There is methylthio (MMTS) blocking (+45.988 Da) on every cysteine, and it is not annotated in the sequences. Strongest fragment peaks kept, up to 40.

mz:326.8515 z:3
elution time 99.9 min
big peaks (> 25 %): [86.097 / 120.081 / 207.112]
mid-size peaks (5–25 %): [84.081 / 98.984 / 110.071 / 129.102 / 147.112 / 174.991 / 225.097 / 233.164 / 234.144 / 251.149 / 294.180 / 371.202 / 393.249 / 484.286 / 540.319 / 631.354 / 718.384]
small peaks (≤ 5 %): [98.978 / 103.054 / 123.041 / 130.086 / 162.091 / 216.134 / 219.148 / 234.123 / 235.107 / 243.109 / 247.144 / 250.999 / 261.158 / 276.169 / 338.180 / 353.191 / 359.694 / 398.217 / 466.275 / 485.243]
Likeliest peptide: LFSFLHSK - confident
PTMs: none
Formula: C48H71N11O11
Monoisotopic mass: 977.5335 Da
Share of listed intensity explained: 80%
Bond coverage: 6 of 7
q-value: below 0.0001
Order not fixed by the main ion series: L1-F2
Peak labels: 120.081 -> imm(F), 86.097 -> imm(L/I), 207.112 -> int. FS-CO, 233.164 -> a2+, 371.202 -> y3+, 110.071 -> imm(H), 484.286 -> y4+, 718.384 -> y6+, 147.112 -> y1+, 631.354 -> y5+, 251.149 -> int. LH, 84.081 -> imm(K-NH3), 234.144 -> y2+, 129.102 -> y1-H2O+, 225.097 -> int. HS, 235.107 -> int. FS, 353.191 -> y3-H2O+, 398.217 -> int. FLH, 130.086 -> y1-NH3+, 466.275 -> y4-H2O+, 261.158 -> b2+, 338.180 -> int. LHS, 216.134 -> y2-H2O+, 359.694 -> y6++

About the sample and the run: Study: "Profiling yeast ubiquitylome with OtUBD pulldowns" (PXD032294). The sample was prepared from Saccharomyces cerevisiae. Proteins were digested with trypsin. The peptides were measured on Q Exactive.